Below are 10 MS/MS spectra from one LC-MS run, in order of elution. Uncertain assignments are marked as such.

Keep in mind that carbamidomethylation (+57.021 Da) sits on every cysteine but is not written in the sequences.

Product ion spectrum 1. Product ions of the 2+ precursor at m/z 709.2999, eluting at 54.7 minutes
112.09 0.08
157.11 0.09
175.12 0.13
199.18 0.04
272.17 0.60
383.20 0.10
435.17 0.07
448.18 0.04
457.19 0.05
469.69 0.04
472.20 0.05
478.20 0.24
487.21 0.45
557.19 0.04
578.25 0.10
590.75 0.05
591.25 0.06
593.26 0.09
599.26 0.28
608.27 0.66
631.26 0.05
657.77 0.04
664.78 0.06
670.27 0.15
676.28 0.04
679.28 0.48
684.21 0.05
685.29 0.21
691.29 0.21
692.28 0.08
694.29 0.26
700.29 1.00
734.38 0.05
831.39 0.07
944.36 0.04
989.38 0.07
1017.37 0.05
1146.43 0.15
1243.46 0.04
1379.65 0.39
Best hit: no confident match
Neutral mass: 1416.585 Da

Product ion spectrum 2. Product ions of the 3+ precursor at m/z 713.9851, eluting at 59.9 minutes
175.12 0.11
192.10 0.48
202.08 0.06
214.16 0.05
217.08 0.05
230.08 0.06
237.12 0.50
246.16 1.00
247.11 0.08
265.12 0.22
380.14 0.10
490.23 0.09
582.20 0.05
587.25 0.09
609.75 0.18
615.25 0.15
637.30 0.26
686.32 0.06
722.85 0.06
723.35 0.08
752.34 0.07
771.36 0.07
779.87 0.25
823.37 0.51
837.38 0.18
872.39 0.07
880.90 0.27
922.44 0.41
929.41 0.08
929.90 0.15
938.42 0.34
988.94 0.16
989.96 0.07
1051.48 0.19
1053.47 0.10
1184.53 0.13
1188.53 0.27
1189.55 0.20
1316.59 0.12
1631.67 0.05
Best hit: YTDSN[Deamidated]NKQHEVWFEDAR (98%)
Cleavages seen: 15 of 16
Neutral mass: 2138.933 Da
Fragment ions:
175.12 0.11 <y1>
192.10 0.48 <unknown>
202.08 0.06 <unknown>
214.16 0.05 <unknown>
217.08 0.05 <internal TD>
230.08 0.06 <unknown>
237.12 0.50 <a2>
246.16 1.00 <y2>
247.11 0.08 <b2-H2O>
265.12 0.22 <b2>
380.14 0.10 <b3>
490.23 0.09 <y4>
582.20 0.05 <b5>
587.25 0.09 <unknown>
609.75 0.18 <b10++>
615.25 0.15 <unknown>
637.30 0.26 <y5>
686.32 0.06 <unknown>
722.85 0.06 <y11++>
723.35 0.08 <y11++ M+1>
752.34 0.07 <b12++>
771.36 0.07 <y12-NH3++>
779.87 0.25 <y12++>
823.37 0.51 <y6>
837.38 0.18 <y13++>
872.39 0.07 <y14-NH3++>
880.90 0.27 <y14++>
922.44 0.41 <y7>
929.41 0.08 <y15-H2O++>
929.90 0.15 <y15-NH3++>
938.42 0.34 <y15++>
988.94 0.16 <y16++>
989.96 0.07 <unknown>
1051.48 0.19 <y8>
1053.47 0.10 <unknown>
1184.53 0.13 <unknown>
1188.53 0.27 <y9>
1189.55 0.20 <unknown>
1316.59 0.12 <y10>
1631.67 0.05 <unknown>

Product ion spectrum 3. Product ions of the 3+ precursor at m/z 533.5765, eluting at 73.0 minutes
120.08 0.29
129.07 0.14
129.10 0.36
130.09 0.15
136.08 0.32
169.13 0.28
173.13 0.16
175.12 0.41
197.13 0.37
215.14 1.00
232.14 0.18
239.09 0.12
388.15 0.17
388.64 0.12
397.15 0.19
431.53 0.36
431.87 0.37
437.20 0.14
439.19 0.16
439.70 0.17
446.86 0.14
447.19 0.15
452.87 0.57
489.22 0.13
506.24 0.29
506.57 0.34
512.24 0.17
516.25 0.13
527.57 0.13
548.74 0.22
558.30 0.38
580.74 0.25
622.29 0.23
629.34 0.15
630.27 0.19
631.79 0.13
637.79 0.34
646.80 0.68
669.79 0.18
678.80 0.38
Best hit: ELPVSDNIASVNM[Oxidation]R with a calcium ion in place of two protons (+37.947 Da); the site is not settled (40%)
Neutral mass: 1597.708 Da
Fragment ions:
120.08 0.29 <unknown>
129.07 0.14 <unknown>
129.10 0.36 <unknown>
130.09 0.15 <unknown>
136.08 0.32 <unknown>
169.13 0.28 <unknown>
173.13 0.16 <unknown>
175.12 0.41 <y1>
197.13 0.37 <unknown>
215.14 1.00 <a2>
232.14 0.18 <unknown>
239.09 0.12 <unknown>
388.15 0.17 <unknown>
388.64 0.12 <unknown>
397.15 0.19 <unknown>
431.53 0.36 <unknown>
431.87 0.37 <unknown>
437.20 0.14 <unknown>
439.19 0.16 <unknown>
439.70 0.17 <unknown>
446.86 0.14 <unknown>
447.19 0.15 <unknown>
452.87 0.57 <y12+++>
489.22 0.13 <unknown>
506.24 0.29 <unknown>
506.57 0.34 <unknown>
512.24 0.17 <unknown>
516.25 0.13 <unknown>
527.57 0.13 <parent-H2O+++>
548.74 0.22 <y10-CH4SO++>
558.30 0.38 <unknown>
580.74 0.25 <y10++>
622.29 0.23 <y5>
629.34 0.15 <y6-CH4SO>
630.27 0.19 <y11++>
631.79 0.13 <unknown>
637.79 0.34 <unknown>
646.80 0.68 <y12-CH4SO++>
669.79 0.18 <y12-H2O++>
678.80 0.38 <y12++>

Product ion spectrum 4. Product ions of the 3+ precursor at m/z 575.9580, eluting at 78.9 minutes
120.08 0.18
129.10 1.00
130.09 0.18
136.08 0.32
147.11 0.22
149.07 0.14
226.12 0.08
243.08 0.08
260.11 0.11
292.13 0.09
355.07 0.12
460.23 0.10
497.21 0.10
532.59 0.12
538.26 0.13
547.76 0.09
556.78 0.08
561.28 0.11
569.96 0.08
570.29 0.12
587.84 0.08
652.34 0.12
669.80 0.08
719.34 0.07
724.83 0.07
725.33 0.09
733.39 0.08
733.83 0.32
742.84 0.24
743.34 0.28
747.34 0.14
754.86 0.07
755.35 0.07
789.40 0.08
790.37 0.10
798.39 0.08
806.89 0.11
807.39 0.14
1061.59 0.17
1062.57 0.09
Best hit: LKEQDLSIELTEAAK and a calcium ion in place of two protons (+37.947 Da), position not fixed by the fragments (90%)
Neutral mass: 1724.852 Da
Fragment ions:
120.08 0.18 <unknown>
129.10 1.00 <y1-H2O>
130.09 0.18 <y1-NH3>
136.08 0.32 <unknown>
147.11 0.22 <y1>
149.07 0.14 <unknown>
226.12 0.08 <unknown>
243.08 0.08 <unknown>
260.11 0.11 <unknown>
292.13 0.09 <unknown>
355.07 0.12 <unknown>
460.23 0.10 <unknown>
497.21 0.10 <unknown>
532.59 0.12 <unknown>
538.26 0.13 <y14+++>
547.76 0.09 <b9++>
556.78 0.08 <y10++>
561.28 0.11 <unknown>
569.96 0.08 <parent-H2O+++>
570.29 0.12 <parent-NH3+++>
587.84 0.08 <unknown>
652.34 0.12 <unknown>
669.80 0.08 <y12-NH3++>
719.34 0.07 <b12++>
724.83 0.07 <unknown>
725.33 0.09 <unknown>
733.39 0.08 <unknown>
733.83 0.32 <y13-H2O++>
742.84 0.24 <y13++>
743.34 0.28 <y13++ M+1>
747.34 0.14 <unknown>
754.86 0.07 <b13++>
755.35 0.07 <unknown>
789.40 0.08 <unknown>
790.37 0.10 <b14++>
798.39 0.08 <unknown>
806.89 0.11 <y14++>
807.39 0.14 <y14++ M+1>
1061.59 0.17 <unknown>
1062.57 0.09 <unknown>

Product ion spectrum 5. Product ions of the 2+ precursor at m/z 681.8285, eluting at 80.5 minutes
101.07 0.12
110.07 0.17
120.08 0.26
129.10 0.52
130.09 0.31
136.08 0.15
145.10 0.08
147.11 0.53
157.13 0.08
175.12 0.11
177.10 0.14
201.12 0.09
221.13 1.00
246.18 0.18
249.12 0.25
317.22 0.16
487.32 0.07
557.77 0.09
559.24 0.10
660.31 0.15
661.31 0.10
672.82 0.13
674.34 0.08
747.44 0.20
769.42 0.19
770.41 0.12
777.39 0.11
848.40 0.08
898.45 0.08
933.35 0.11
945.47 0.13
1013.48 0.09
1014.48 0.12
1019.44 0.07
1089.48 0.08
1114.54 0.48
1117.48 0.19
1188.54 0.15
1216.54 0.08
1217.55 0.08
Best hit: TFTDEPYGIAVK with a sodium ion in place of a proton (+21.982 Da); the site is not settled (90%)
Neutral mass: 1361.642 Da
Fragment ions:
101.07 0.12 <unknown>
110.07 0.17 <unknown>
120.08 0.26 <F immonium>
129.10 0.52 <y1-H2O>
130.09 0.31 <y1-NH3>
136.08 0.15 <Y immonium>
145.10 0.08 <unknown>
147.11 0.53 <y1>
157.13 0.08 <unknown>
175.12 0.11 <unknown>
177.10 0.14 <unknown>
201.12 0.09 <unknown>
221.13 1.00 <a2>
246.18 0.18 <y2>
249.12 0.25 <b2>
317.22 0.16 <y3>
487.32 0.07 <y5>
557.77 0.09 <y10++>
559.24 0.10 <unknown>
660.31 0.15 <unknown>
661.31 0.10 <unknown>
672.82 0.13 <parent-H2O++>
674.34 0.08 <unknown>
747.44 0.20 <y7>
769.42 0.19 <unknown>
770.41 0.12 <unknown>
777.39 0.11 <unknown>
848.40 0.08 <unknown>
898.45 0.08 <y8>
933.35 0.11 <b8>
945.47 0.13 <unknown>
1013.48 0.09 <y9>
1014.48 0.12 <y9 M+1>
1019.44 0.07 <unknown>
1089.48 0.08 <a10>
1114.54 0.48 <y10>
1117.48 0.19 <b10>
1188.54 0.15 <unknown>
1216.54 0.08 <b11>
1217.55 0.08 <b11 M+1>

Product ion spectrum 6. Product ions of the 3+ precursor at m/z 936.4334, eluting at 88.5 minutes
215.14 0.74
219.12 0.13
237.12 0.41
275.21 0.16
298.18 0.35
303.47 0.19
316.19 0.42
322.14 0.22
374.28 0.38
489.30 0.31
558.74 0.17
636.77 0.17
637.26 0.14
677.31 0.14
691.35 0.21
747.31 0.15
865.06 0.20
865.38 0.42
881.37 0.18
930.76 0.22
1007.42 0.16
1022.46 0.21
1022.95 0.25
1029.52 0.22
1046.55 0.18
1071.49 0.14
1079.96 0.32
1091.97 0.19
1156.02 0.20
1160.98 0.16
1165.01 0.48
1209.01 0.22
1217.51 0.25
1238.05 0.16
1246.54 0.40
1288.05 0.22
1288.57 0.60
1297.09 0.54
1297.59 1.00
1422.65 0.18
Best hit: TITYGLDQDAVGISSSDQNLSDDVKK + a calcium ion in place of two protons (+37.947 Da) (site open) (40%)
Neutral mass: 2806.278 Da
Fragment ions:
215.14 0.74 <b2>
219.12 0.13 <unknown>
237.12 0.41 <unknown>
275.21 0.16 <y2>
298.18 0.35 <b3-H2O>
303.47 0.19 <unknown>
316.19 0.42 <b3>
322.14 0.22 <internal TYG>
374.28 0.38 <y3>
489.30 0.31 <y4>
558.74 0.17 <unknown>
636.77 0.17 <unknown>
637.26 0.14 <unknown>
677.31 0.14 <unknown>
691.35 0.21 <y6>
747.31 0.15 <unknown>
865.06 0.20 <unknown>
865.38 0.42 <unknown>
881.37 0.18 <unknown>
930.76 0.22 <parent-NH3+++>
1007.42 0.16 <unknown>
1022.46 0.21 <y19++>
1022.95 0.25 <unknown>
1029.52 0.22 <y9-NH3>
1046.55 0.18 <y9>
1071.49 0.14 <unknown>
1079.96 0.32 <y20++>
1091.97 0.19 <unknown>
1156.02 0.20 <y22-H2O++>
1160.98 0.16 <unknown>
1165.01 0.48 <y22++>
1209.01 0.22 <unknown>
1217.51 0.25 <unknown>
1238.05 0.16 <y23-NH3++>
1246.54 0.40 <y23++>
1288.05 0.22 <unknown>
1288.57 0.60 <y24-NH3++>
1297.09 0.54 <y24++>
1297.59 1.00 <y24++ M+1>
1422.65 0.18 <y13>

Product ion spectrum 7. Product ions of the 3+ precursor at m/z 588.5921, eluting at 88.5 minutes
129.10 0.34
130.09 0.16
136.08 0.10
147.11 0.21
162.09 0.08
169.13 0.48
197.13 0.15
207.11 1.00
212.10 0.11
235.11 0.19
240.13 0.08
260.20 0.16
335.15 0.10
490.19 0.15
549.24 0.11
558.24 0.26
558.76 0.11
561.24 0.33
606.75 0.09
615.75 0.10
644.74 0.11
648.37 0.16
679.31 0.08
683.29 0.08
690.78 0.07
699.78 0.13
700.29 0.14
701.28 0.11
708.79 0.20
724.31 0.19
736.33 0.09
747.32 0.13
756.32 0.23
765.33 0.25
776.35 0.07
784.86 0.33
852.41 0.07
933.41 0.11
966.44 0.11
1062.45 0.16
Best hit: SFIADDHYEPGFSLK plus a calcium ion in place of two protons (+37.947 Da), site not determined (40%)
Neutral mass: 1762.754 Da
Fragment ions:
129.10 0.34 <y1-H2O>
130.09 0.16 <y1-NH3>
136.08 0.10 <Y immonium>
147.11 0.21 <y1>
162.09 0.08 <unknown>
169.13 0.48 <unknown>
197.13 0.15 <unknown>
207.11 1.00 <a2>
212.10 0.11 <unknown>
235.11 0.19 <b2>
240.13 0.08 <unknown>
260.20 0.16 <y2>
335.15 0.10 <unknown>
490.19 0.15 <unknown>
549.24 0.11 <unknown>
558.24 0.26 <unknown>
558.76 0.11 <unknown>
561.24 0.33 <unknown>
606.75 0.09 <y10-H2O++>
615.75 0.10 <y10++>
644.74 0.11 <unknown>
648.37 0.16 <y6>
679.31 0.08 <unknown>
683.29 0.08 <unknown>
690.78 0.07 <unknown>
699.78 0.13 <y12-H2O++>
700.29 0.14 <y12-H2O++ M+1>
701.28 0.11 <unknown>
708.79 0.20 <y12++>
724.31 0.19 <unknown>
736.33 0.09 <unknown>
747.32 0.13 <unknown>
756.32 0.23 <y13-H2O++>
765.33 0.25 <y13++>
776.35 0.07 <unknown>
784.86 0.33 <unknown>
852.41 0.07 <unknown>
933.41 0.11 <unknown>
966.44 0.11 <unknown>
1062.45 0.16 <unknown>

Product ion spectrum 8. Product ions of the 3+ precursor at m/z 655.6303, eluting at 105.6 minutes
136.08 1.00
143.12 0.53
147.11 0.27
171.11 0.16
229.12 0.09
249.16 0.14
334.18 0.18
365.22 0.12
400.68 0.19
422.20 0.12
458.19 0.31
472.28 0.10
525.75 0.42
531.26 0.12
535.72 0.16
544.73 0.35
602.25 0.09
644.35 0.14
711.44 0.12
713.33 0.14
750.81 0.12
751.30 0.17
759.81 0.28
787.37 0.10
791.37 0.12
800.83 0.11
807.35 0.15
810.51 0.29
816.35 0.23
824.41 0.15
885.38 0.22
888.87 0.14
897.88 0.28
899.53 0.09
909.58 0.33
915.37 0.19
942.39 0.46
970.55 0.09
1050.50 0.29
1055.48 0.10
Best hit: GLYLSIDDPEGMRDAFK and a calcium ion in place of two protons (+37.947 Da), position not fixed by the fragments (40%)
Neutral mass: 1963.869 Da
Fragment ions:
136.08 1.00 <Y immonium>
143.12 0.53 <a2>
147.11 0.27 <y1>
171.11 0.16 <b2>
229.12 0.09 <unknown>
249.16 0.14 <unknown>
334.18 0.18 <b3>
365.22 0.12 <y3>
400.68 0.19 <unknown>
422.20 0.12 <unknown>
458.19 0.31 <unknown>
472.28 0.10 <unknown>
525.75 0.42 <y9++>
531.26 0.12 <unknown>
535.72 0.16 <unknown>
544.73 0.35 <unknown>
602.25 0.09 <unknown>
644.35 0.14 <unknown>
711.44 0.12 <unknown>
713.33 0.14 <unknown>
750.81 0.12 <y13-H2O++>
751.30 0.17 <y13-NH3++>
759.81 0.28 <y13++>
787.37 0.10 <unknown>
791.37 0.12 <unknown>
800.83 0.11 <b14++>
807.35 0.15 <y14-H2O++>
810.51 0.29 <unknown>
816.35 0.23 <y14++>
824.41 0.15 <y7>
885.38 0.22 <unknown>
888.87 0.14 <y15-H2O++>
897.88 0.28 <y15++>
899.53 0.09 <unknown>
909.58 0.33 <unknown>
915.37 0.19 <b8>
942.39 0.46 <unknown>
970.55 0.09 <unknown>
1050.50 0.29 <y9>
1055.48 0.10 <unknown>

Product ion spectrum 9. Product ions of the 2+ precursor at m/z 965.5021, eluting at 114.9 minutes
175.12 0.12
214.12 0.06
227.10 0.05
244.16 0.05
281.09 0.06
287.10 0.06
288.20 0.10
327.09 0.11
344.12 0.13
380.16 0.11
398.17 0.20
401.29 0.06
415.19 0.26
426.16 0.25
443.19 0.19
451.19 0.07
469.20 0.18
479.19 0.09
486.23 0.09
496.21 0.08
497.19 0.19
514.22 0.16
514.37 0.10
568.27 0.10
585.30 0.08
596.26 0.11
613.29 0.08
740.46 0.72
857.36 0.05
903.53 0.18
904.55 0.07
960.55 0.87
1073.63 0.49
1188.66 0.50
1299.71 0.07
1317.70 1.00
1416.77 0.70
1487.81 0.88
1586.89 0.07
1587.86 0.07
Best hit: GN[Deamidated]GNVAVEDIGYPELILR (98%)
Cleavages seen: 13 of 17
Neutral mass: 1928.990 Da
Fragment ions:
175.12 0.12 <y1>
214.12 0.06 <internal NV>
227.10 0.05 <internal PE>
244.16 0.05 <unknown>
281.09 0.06 <unknown>
287.10 0.06 <internal N[Deamidated]GN>
288.20 0.10 <y2>
327.09 0.11 <b4-NH3>
344.12 0.13 <b4>
380.16 0.11 <unknown>
398.17 0.20 <unknown>
401.29 0.06 <y3>
415.19 0.26 <a5>
426.16 0.25 <b5-NH3>
443.19 0.19 <b5>
451.19 0.07 <unknown>
469.20 0.18 <unknown>
479.19 0.09 <unknown>
486.23 0.09 <a6>
496.21 0.08 <b6-H2O>
497.19 0.19 <b6-NH3>
514.22 0.16 <b6>
514.37 0.10 <y4>
568.27 0.10 <unknown>
585.30 0.08 <a7>
596.26 0.11 <b7-NH3>
613.29 0.08 <b7>
740.46 0.72 <y6>
857.36 0.05 <b9>
903.53 0.18 <y7>
904.55 0.07 <unknown>
960.55 0.87 <y8>
1073.63 0.49 <y9>
1188.66 0.50 <y10>
1299.71 0.07 <unknown>
1317.70 1.00 <y11>
1416.77 0.70 <y12>
1487.81 0.88 <y13>
1586.89 0.07 <y14>
1587.86 0.07 <unknown>

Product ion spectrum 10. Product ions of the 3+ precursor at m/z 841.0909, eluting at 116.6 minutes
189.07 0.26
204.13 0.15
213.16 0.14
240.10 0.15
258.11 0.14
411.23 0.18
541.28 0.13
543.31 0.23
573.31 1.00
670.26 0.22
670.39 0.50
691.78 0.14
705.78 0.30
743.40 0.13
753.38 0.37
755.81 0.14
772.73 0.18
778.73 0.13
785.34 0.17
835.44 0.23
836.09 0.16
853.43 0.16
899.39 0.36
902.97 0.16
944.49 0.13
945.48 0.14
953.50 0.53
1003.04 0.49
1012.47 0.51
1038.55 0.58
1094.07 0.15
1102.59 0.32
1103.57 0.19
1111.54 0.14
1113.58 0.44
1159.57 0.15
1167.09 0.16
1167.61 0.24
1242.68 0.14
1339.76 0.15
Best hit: GMEQAVTVAIQNLQEISKPIEGK with a calcium ion in place of two protons (+37.947 Da) (unlocalised) (40%)
Neutral mass: 2520.251 Da
Fragment ions:
189.07 0.26 <b2>
204.13 0.15 <y2>
213.16 0.14 <unknown>
240.10 0.15 <unknown>
258.11 0.14 <unknown>
411.23 0.18 <unknown>
541.28 0.13 <unknown>
543.31 0.23 <y5>
573.31 1.00 <unknown>
670.26 0.22 <unknown>
670.39 0.50 <unknown>
691.78 0.14 <unknown>
705.78 0.30 <unknown>
743.40 0.13 <unknown>
753.38 0.37 <unknown>
755.81 0.14 <unknown>
772.73 0.18 <unknown>
778.73 0.13 <unknown>
785.34 0.17 <unknown>
835.44 0.23 <unknown>
836.09 0.16 <unknown>
853.43 0.16 <y15++>
899.39 0.36 <unknown>
902.97 0.16 <y16++>
944.49 0.13 <y17-H2O++>
945.48 0.14 <unknown>
953.50 0.53 <y17++>
1003.04 0.49 <y18++>
1012.47 0.51 <unknown>
1038.55 0.58 <y19++>
1094.07 0.15 <y20-NH3++>
1102.59 0.32 <y20++>
1103.57 0.19 <unknown>
1111.54 0.14 <b11-NH3>
1113.58 0.44 <unknown>
1159.57 0.15 <b21++>
1167.09 0.16 <y21++>
1167.61 0.24 <unknown>
1242.68 0.14 <unknown>
1339.76 0.15 <unknown>

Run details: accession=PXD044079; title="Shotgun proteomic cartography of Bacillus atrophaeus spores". The sample comes from Bacillus atrophaeus ATCC 9372. Experimental condition: strain: ATCC 9372; material: spores; extract: SDS-PAGE single band, trypsin digest. Cleavage enzyme: trypsin. The instrument in this experiment was Q Exactive HF.